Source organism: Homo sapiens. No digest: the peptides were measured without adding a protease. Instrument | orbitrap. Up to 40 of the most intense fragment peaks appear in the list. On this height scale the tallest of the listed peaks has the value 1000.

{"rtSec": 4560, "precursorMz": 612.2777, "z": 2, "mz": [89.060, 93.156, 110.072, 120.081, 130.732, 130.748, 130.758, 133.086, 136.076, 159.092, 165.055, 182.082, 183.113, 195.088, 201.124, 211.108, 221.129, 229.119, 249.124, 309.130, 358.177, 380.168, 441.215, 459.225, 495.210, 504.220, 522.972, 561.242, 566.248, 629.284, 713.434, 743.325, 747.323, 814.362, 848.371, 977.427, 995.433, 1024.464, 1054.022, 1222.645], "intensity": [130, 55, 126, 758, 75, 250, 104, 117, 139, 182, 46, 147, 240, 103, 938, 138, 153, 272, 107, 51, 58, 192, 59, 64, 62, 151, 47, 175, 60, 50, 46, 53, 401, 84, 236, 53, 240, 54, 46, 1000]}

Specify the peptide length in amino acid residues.
10 amino acid residues.

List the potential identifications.
EVFTWGHNAY
ID confidence: near certain

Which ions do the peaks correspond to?
182.082: y1
504.220: y4
561.242: y5
747.323: y6
848.371: y7
995.433: y8
229.119: b2
977.427: y8-18
211.108: b2-18
358.177: b3-18
459.225: b4-18
1024.464: b9-18
201.124: a2
195.088: int. GH
221.129: int. FT-28
249.124: int. FT
309.130: int. GHN
380.168: int. GHNA
495.210: int. WGHN
110.072: imm. H
120.081: imm. F
136.076: imm. Y
159.092: imm. W

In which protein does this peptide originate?
RCC1 and BTB domain-containing protein 2 (RCBTB2, O95199), residues 119 to 128.